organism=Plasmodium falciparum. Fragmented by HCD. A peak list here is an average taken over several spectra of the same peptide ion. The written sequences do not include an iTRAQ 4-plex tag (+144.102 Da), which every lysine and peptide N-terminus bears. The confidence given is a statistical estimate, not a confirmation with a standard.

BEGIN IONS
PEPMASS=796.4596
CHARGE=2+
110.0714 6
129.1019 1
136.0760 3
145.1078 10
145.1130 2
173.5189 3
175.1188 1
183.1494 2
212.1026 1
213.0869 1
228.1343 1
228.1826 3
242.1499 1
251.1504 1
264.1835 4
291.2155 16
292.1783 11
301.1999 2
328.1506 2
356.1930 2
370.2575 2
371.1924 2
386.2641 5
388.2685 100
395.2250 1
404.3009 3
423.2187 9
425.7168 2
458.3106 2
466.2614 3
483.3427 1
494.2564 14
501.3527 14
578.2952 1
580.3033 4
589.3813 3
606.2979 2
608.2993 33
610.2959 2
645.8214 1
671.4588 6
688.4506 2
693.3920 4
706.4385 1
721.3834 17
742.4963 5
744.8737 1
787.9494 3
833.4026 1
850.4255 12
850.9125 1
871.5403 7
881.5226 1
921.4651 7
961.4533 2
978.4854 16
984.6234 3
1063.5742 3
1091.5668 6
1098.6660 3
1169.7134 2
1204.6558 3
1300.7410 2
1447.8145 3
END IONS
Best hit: FMANIEAGILPK, very high
Explained intensity: 84%
What each peak is:
- 145.1078: cleaved tag
- 228.1343: internal NI
- 242.1499: internal AGI
- 264.1835: a1
- 291.2155: y1
- 292.1783: b1
- 370.2575: y2-H2O
- 371.1924: internal IEAG
- 388.2685: y2
- 395.2250: a2
- 423.2187: b2
- 466.2614: a3
- 483.3427: y3-H2O
- 494.2564: b3
- 501.3527: y3
- 580.3033: a4
- 608.2993: b4
- 671.4588: y5
- 693.3920: a5
- 721.3834: b5
- 742.4963: y6
- 787.9494: parent-NH3++
- 833.4026: b6-NH3
- 850.4255: b6
- 871.5403: y7
- 921.4651: b7
- 961.4533: b8-NH3
- 978.4854: b8
- 984.6234: y8
- 1063.5742: a9
- 1091.5668: b9
- 1098.6660: y9
- 1169.7134: y10
- 1204.6558: b10
- 1300.7410: y11